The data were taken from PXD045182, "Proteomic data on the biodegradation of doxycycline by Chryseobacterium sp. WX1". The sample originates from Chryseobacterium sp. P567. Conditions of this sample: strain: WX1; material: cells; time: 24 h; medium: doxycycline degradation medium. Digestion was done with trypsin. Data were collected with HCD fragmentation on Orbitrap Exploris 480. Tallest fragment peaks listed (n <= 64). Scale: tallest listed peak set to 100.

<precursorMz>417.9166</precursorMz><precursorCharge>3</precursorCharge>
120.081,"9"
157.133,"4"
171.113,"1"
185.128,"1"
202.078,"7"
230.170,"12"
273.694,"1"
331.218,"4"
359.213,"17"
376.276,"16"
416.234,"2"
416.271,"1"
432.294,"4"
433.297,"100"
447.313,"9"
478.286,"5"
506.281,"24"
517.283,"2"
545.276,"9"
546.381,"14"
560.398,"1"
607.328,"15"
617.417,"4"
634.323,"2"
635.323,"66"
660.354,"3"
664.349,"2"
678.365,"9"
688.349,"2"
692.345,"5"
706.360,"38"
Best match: (tmt)-EFEALGK(tmt) (firm)
Modified residues: a TMT 6/10/11-plex tag on the N-terminus and a TMT 6/10/11-plex tag on K7 | Chemical formula: C52[13C]8H96N10[15N]2O16 | Theoretical neutral mass: 1250.7276 Da | Backbone bonds with an ion: 6 of 6 | Measured neutral mass: 1250.728 Da | Order not shown by the fragments: none
Interpreted peaks:
376.276 y1
433.297 y2
546.381 y3
273.694 y3²⁺
617.417 y4
359.213 b1
506.281 b2
635.323 b3
706.360 b4
416.271 y2-NH3
688.349 b4-H2O
331.218 a1
478.286 a2
607.328 a3
678.365 a4
157.133 int AL-CO
171.113 int LG
185.128 int AL
120.081 immonium F
230.170 cleaved tag